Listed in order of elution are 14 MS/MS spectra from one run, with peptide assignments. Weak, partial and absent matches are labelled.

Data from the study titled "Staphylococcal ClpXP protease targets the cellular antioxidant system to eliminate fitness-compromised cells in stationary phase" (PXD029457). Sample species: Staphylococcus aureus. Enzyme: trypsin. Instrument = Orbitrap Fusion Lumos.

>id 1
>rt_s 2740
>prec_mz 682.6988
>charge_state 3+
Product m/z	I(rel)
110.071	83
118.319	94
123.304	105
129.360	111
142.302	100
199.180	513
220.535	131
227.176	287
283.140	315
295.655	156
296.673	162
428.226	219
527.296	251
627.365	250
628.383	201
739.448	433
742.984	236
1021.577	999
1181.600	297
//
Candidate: IIEPANINC[Carbamidomethyl]PGQIVVSGHK (confidence 90%)
Molecular formula: C89H148N26O27S
Theoretical neutral mass: 2045.0728 Da
Precursor mass error: +0.9 ppm
Ion assignments: imm(H) (110.071), a2 (199.180), b2 (227.176), int(PAN) (283.140), y4 (428.226), y5 (527.296), y7 (739.448), y10 (1021.577), y11 (1181.600)

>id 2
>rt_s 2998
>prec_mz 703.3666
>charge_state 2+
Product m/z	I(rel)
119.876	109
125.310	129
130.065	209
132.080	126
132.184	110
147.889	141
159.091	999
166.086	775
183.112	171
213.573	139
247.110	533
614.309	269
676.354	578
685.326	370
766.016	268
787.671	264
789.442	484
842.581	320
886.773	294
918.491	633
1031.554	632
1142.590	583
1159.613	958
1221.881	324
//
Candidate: VM[Oxidation]QLEIEESALK (confidence 90%)
Molecular formula: C60H104N14O22S
Theoretical neutral mass: 1404.7170 Da
Precursor mass error: +1.1 ppm
Source protein: Chaperone protein ClpB (clpB, Q99VB5)
Residues: 418-429
Ion assignments: b2-CH4SO (183.112), b2 (247.110), y6 (676.354), y7 (789.442), y8 (918.491), y9 (1031.554), y10-NH3 (1142.590), y10 (1159.613)

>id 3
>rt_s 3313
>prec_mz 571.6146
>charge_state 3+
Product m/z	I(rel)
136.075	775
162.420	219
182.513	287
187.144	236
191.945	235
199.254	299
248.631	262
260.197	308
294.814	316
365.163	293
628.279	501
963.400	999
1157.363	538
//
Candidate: NVHGYGYGDLYVDIK (confidence 60%)
Ion assignments: imm(Y) (136.075), y2 (260.197), b6 (628.279), b9 (963.400)

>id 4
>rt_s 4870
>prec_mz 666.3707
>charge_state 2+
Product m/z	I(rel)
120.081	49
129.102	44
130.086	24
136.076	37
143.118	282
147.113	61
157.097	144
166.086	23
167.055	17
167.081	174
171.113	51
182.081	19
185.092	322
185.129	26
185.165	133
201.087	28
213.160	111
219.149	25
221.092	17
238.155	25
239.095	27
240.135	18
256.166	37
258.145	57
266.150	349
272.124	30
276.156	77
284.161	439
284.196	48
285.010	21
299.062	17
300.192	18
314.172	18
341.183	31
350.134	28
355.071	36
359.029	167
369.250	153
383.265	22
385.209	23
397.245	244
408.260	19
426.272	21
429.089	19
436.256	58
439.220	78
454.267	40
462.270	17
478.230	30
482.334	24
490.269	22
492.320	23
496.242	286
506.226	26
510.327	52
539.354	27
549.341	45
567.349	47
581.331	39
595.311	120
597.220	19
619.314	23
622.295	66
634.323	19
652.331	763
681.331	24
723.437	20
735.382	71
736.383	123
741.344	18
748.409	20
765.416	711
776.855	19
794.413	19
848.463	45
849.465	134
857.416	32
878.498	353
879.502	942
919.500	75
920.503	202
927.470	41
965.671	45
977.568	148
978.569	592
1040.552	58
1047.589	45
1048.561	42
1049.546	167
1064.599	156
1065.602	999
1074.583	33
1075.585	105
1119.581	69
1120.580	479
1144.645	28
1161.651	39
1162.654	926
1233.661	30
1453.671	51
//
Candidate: VLAEALINEGFR (confidence 90%)
Molecular formula: C60H98N16O18
Theoretical neutral mass: 1330.7245 Da
Precursor mass error: +1.8 ppm
Source protein: Serine hydroxymethyltransferase (glyA, P66803)
Residues: 291-302
Ion assignments: imm(F) (120.081), a2 (185.165), b2 (213.160), b3 (284.196), y5 (622.295), y6 (735.382), y7 (848.463), y8 (919.500), y10 (1119.581)

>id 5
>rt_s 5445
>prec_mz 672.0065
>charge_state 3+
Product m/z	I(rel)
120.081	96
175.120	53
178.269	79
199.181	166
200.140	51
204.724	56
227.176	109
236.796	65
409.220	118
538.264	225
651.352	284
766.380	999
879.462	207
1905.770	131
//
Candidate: IIANYGAGFNNIDIEYAR (confidence 90%)
Molecular formula: C91H136N24O28
Theoretical neutral mass: 2012.9956 Da
Precursor mass error: +1.0 ppm
Source protein: Putative 2-hydroxyacid dehydrogenase SAV2305 (SAV2305, Q99RW8)
Residues: 69-86
Ion assignments: imm(F) (120.081), y1 (175.120), a2 (199.181), b2 (227.176), y3 (409.220), y4 (538.264), y5 (651.352), y6 (766.380), y7 (879.462)

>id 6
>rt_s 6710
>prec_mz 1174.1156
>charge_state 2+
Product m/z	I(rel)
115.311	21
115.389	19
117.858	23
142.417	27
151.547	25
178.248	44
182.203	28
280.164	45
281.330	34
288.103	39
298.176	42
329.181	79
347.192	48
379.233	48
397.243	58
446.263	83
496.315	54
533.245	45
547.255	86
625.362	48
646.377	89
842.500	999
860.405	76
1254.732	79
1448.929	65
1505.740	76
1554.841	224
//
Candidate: IGM[Oxidation]TQVFGENGELIPVTVVEAK (confidence 90%)
Molecular formula: C104H171N25O34S
Theoretical neutral mass: 2346.2141 Da
Precursor mass error: +1.1 ppm
Source protein: Large ribosomal subunit protein uL3 (rplC, P60448)
Residues: 10-31
Ion assignments: int(PVT-H2O) (280.164), int(PVT) (298.176), y3-H2O (329.181), y3 (347.192), int(PVTV) (397.243), y4 (446.263), int(PVTVV) (496.315), b5 (547.255), y6 (646.377), y8 (842.500), y12 (1254.732), b14 (1505.740), y15 (1554.841)

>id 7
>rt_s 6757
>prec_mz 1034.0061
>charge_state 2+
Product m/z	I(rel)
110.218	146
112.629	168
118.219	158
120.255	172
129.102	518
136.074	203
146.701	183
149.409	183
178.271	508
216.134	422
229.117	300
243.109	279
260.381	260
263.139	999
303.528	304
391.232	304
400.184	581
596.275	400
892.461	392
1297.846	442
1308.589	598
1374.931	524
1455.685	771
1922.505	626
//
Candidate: IDLNGVFNDNVDATTSKPF (confidence 90%)
Molecular formula: C91H139N23O32
Theoretical neutral mass: 2065.9956 Da
Precursor mass error: +1.0 ppm
Ion assignments: b2 (229.117), y2 (263.139), y3 (391.232), int(DLNG) (400.184), y12 (1308.589), y13 (1455.685)

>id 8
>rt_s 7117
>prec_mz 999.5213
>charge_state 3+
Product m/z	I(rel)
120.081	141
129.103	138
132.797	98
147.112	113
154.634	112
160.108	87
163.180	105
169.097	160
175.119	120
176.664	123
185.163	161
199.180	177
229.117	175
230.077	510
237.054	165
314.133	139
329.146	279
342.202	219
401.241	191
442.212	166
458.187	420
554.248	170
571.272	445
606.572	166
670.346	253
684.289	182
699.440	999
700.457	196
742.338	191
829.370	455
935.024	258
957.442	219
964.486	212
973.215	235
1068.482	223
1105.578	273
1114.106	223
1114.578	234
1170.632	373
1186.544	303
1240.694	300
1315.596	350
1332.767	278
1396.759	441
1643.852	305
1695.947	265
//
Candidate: DNVELVVMQTTAGEIGVM[Oxidation]SGHIPTVAALK (confidence 90%)
Molecular formula: C129H218N34O43S2
Theoretical neutral mass: 2995.5358 Da
Precursor mass error: +2.1 ppm
Source protein: ATP synthase epsilon chain (atpC, P63664)
Residues: 19-47
Ion assignments: y1-H2O (129.103), y1 (147.112), b2 (230.077), b3 (329.146), int(VEL) (342.202), b4 (458.187), b5-NH3 (554.248), b5 (571.272), b6 (670.346), y7 (699.440), y22-H2O^2 (1105.578), y22^2 (1114.578), y14-CH4SO (1332.767), y14 (1396.759)

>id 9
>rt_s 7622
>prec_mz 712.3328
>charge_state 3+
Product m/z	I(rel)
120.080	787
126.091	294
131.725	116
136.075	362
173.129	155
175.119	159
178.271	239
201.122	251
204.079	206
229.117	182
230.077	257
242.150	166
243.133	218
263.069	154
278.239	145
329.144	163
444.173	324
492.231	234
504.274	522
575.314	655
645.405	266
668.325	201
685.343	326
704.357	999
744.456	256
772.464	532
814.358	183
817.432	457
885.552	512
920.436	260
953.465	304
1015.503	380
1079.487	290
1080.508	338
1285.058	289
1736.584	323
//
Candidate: NDVDLQEEIDM[Oxidation]LEASLER (confidence 99%)
Molecular formula: C87H143N23O37S
Theoretical neutral mass: 2133.9736 Da
Precursor mass error: +1.4 ppm
Source protein: Acetyl-coenzyme A carboxylase carboxyl transferase subunit alpha (accA, Q99TG3)
Residues: 25-42
Ion assignments: y1 (175.119), b2 (230.077), b3 (329.144), b4 (444.173), y4 (504.274), y5 (575.314), y6 (704.357), b7 (814.358), y16^2 (953.465), y9-CH4SO (1015.503)

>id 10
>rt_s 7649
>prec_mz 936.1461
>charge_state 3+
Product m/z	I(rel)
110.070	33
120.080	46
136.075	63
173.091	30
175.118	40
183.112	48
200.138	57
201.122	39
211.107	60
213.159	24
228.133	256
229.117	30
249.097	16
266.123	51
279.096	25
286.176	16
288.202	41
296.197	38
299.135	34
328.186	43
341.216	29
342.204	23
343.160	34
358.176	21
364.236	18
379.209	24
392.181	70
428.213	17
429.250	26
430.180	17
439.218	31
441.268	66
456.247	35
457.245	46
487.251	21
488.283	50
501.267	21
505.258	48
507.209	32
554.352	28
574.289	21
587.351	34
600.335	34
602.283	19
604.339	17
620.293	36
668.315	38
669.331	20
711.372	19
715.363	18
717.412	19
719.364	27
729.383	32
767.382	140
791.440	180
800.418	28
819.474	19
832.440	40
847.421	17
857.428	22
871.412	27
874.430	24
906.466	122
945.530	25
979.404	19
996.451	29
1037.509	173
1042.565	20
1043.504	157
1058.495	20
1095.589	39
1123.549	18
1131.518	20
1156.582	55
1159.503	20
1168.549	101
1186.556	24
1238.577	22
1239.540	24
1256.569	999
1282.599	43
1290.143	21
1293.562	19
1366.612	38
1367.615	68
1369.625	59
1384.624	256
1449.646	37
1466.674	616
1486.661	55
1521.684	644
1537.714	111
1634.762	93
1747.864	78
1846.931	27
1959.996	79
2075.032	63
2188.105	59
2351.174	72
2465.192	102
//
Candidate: LNLDYLDLVLIHQPYNDVYGSWR (confidence 50%) or LNLDYIDLVLIHQPYNDVYGSWR (confidence 50%)
Ion assignments, taking the likeliest candidate: imm(H) (110.070), imm(Y) (136.075), y1 (175.118), a2 (200.138), int(LD-CO) (201.122), b2-NH3 (211.107), int(LV) (213.159), b2 (228.133), int(LD) (229.117), int(HQ) (266.123), int(DY) (279.096), int(DLV) (328.186), b3 (341.216), int(LDL) (342.204), int(NLD) (343.160), int(LIH) (364.236), int(IHQ) (379.209), int(LDY) (392.181), b4-NH3 (439.218), int(LDLV) (441.268), b4 (456.247), y4 (505.258), int(DYLD) (507.209), b5-NH3 (602.283), y5 (668.315), b6-NH3 (715.363), y6 (767.382), b7 (847.421), y14^2 (874.430), y8 (996.451), y9 (1159.503), y10-H2O (1238.577), y10-NH3 (1239.540), y10 (1256.569), y21^2 (1290.143), y11-H2O (1366.612), y11-NH3 (1367.615), y11 (1384.624), y12 (1521.684), y13 (1634.762), y14 (1747.864), y15 (1846.931), y16 (1959.996), y17 (2075.032), y18 (2188.105), y19 (2351.174)

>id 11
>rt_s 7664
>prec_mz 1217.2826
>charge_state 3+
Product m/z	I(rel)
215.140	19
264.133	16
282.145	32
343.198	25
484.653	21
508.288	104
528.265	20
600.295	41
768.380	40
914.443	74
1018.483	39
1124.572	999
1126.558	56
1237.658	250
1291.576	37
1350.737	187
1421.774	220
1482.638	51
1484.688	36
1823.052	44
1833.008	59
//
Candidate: TLQAGESVSYGATYTATDPTTIALLPIGYADGYLR (confidence 90%)
Molecular formula: C164H253N39O55
Theoretical neutral mass: 3648.8199 Da
Precursor mass error: +1.7 ppm
Source protein: Alanine racemase 1 (alr1, P63479)
Residues: 256-290
Ion assignments: b2 (215.140), b3 (343.198), y4 (508.288), b6 (600.295), b8-H2O (768.380), y8 (914.443), b10-H2O (1018.483), y10 (1124.572), y11 (1237.658), y12 (1350.737), y13 (1421.774)

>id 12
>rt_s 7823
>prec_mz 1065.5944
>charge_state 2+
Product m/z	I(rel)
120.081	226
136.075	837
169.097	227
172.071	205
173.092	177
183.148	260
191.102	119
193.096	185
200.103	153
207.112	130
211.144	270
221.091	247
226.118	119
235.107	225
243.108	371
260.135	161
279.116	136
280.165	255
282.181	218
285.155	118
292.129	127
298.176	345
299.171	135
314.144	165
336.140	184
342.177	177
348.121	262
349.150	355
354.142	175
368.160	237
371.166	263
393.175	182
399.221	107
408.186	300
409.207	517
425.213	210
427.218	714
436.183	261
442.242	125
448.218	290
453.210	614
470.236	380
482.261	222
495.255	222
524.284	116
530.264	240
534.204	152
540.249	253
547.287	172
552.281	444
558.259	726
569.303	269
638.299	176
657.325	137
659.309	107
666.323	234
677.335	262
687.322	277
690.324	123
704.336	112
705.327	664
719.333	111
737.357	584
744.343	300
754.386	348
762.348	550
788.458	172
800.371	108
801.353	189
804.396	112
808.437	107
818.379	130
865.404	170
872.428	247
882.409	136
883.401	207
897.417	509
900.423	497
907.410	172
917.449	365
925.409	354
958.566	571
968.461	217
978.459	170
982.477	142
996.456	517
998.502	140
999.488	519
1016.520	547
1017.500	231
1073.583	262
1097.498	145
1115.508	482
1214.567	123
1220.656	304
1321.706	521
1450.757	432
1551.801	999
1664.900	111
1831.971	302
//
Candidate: ALLPAITETFDGIILANTTR (confidence 90%)
Molecular formula: C96H160N24O30
Theoretical neutral mass: 2129.1732 Da
Precursor mass error: +0.5 ppm
Ion assignments: imm(F) (120.081), y7 (788.458), y9 (958.566), y10 (1073.583), y11 (1220.656), y12 (1321.706), y13 (1450.757), y14 (1551.801), y15 (1664.900)

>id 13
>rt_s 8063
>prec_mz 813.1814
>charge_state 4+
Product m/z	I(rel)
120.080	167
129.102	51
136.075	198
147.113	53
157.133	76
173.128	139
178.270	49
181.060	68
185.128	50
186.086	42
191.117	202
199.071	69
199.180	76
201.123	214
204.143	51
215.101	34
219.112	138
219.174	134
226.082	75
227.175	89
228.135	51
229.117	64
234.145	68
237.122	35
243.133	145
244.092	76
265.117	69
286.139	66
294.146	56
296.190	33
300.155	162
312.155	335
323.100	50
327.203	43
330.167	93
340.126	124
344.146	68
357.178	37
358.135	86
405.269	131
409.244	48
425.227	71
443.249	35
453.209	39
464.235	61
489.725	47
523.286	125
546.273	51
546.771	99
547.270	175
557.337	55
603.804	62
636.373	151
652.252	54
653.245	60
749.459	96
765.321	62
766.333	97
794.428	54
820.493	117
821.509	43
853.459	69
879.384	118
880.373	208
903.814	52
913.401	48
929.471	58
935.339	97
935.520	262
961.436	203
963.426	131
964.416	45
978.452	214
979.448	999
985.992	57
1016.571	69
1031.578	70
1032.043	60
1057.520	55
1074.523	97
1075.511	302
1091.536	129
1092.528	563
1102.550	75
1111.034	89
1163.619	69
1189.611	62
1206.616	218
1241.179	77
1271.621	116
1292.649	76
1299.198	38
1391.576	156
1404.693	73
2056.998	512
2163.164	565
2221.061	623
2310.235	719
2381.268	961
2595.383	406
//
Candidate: ENNIAIDVAFTSLLTRALDTTHYILTESK (confidence 85%)
Molecular formula: C144H233N37O48
Theoretical neutral mass: 3248.6929 Da
Precursor mass error: +1.1 ppm
Source protein: 2,3-bisphosphoglycerate-dependent phosphoglycerate mutase (gpmA, P65708)
Residues: 45-73
Ion assignments: imm(F) (120.080), y1-H2O (129.102), imm(Y) (136.075), y1 (147.113), b2-H2O (226.082), y2 (234.145), b2 (244.092), int(DVA) (286.139), int(AID) (300.155), int(LDT-H2O) (312.155), int(LDT) (330.167), b3-H2O (340.126), b3 (358.135), b4-H2O (453.209), y4 (464.235), y21^3 (794.428), y7 (853.459), y19 (2163.164), y20 (2310.235), y21 (2381.268), y23 (2595.383)

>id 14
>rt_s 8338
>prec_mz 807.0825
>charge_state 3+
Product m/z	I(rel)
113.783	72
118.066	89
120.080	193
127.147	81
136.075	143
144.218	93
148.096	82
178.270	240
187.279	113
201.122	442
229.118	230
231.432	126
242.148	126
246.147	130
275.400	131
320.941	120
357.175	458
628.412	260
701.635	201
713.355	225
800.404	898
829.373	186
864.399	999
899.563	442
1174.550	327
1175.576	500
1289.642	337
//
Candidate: DIQVEGAQLLIDFLSNNNLM[Oxidation]R (confidence 60%)
Ion assignments: imm(F) (120.080), a2 (201.122), b2 (229.118), b3 (357.175), b7 (713.355), y7-CH4SO (800.404), y7 (864.399), y10-CH4SO (1175.576)